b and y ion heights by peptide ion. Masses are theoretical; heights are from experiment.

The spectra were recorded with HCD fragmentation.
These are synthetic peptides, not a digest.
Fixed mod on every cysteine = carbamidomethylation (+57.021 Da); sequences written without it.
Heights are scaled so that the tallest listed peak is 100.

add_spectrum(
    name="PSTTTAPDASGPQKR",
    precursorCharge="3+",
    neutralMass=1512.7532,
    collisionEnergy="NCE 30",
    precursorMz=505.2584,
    peak_list=[
    (185.092, 34, "b2"),
    (286.140, 16, "b3"),
    (293.177, 14, "y5++"),
    (336.693, 12, "y6++"),
    (372.212, 34, "y7++"),
    (478.251, 100, "y9++"),
    (488.235, 13, "b5"),
    (513.770, 36, "y10++"),
    (528.325, 22, "y4"),
    (559.272, 20, "b6"),
    (564.294, 41, "y11++"),
    (585.347, 25, "y5"),
    (614.818, 39, "y12++"),
    (665.341, 71, "y13++"),
    (672.379, 30, "y6"),
    (708.857, 80, "y14++"),
    (743.416, 16, "y7"),
    (858.443, 18, "y8"),
    (955.496, 86, "y9")
]
)

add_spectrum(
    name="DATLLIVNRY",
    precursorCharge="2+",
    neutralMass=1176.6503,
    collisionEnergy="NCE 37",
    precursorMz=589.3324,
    peak_list=[
    (182.081, 2, "y1"),
    (187.071, 37, "b2"),
    (288.119, 69, "b3"),
    (332.692, 1, "y5++"),
    (338.182, 9, "y2"),
    (389.235, 1, "y6++"),
    (401.203, 18, "b4"),
    (452.225, 23, "y3"),
    (514.287, 6, "b5"),
    (551.294, 70, "y4"),
    (627.371, 1, "b6"),
    (664.378, 100, "y5"),
    (777.462, 87, "y6"),
    (890.546, 23, "y7"),
    (991.594, 7, "y8"),
    (996.584, 1, "b9")
]
)

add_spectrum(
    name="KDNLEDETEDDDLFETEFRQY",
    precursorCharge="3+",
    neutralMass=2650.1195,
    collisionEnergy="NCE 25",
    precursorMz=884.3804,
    peak_list=[
    (182.081, 85, "y1"),
    (310.140, 28, "y2"),
    (466.241, 44, "y3"),
    (471.256, 15, "b4"),
    (600.299, 26, "b5"),
    (613.309, 71, "y4"),
    (710.273, 35, "b12++"),
    (742.352, 54, "y5"),
    (843.400, 100, "y6"),
    (904.871, 20, "b15++"),
    (972.442, 83, "y7"),
    (1119.510, 54, "y8"),
    (1171.501, 47, "b19++"),
    (1235.530, 28, "b20++"),
    (1419.539, 22, "b12")
]
)